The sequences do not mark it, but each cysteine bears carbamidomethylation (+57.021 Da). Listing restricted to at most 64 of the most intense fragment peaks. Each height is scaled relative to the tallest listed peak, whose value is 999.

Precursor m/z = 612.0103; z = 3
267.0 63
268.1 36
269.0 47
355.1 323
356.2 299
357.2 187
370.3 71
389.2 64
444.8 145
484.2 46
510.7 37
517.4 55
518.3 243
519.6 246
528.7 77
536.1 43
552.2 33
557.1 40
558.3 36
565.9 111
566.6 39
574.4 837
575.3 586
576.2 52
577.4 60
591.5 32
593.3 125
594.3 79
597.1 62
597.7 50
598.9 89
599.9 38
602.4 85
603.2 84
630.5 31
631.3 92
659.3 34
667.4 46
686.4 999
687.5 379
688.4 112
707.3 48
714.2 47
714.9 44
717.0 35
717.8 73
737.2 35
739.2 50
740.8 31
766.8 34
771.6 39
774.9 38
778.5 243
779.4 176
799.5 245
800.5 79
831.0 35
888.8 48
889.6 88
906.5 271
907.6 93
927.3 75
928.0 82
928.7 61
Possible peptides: {"AREITDIKQ(+0.98)FLELTR": "45%", "AREITDIKQFLELTR at M+1": "25%", "anything else": "30%"}
The 1 Da shift has two readings: isotope or deamidation.
Peaks accounted for for the first candidate:
686.4	b6
687.5	b6 13C
799.5	b7
778.5	y6
518.3	y4
593.3	b10-H2O 2+
565.9	y9-H2O 2+
631.3	y5
889.6	y7-H2O
602.4	b10 2+
800.5	b7 13C
389.2	y3

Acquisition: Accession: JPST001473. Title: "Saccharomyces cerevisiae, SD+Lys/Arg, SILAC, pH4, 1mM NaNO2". Organism(s): Saccharomyces cerevisiae. Conditions of this sample: material: whole cells; medium: SD medium pH 4.0 with arginine and lysine; time: 1 h; extract: SDS-PAGE gel slice, trypsin digest; silac mix: light untreated control and heavy 1 mM NaNO2. Digested with trypsin. Instrument: LTQ Orbitrap; fragmentation: CID. Low-resolution MS/MS; allow 0.5 m/z on fragment masses.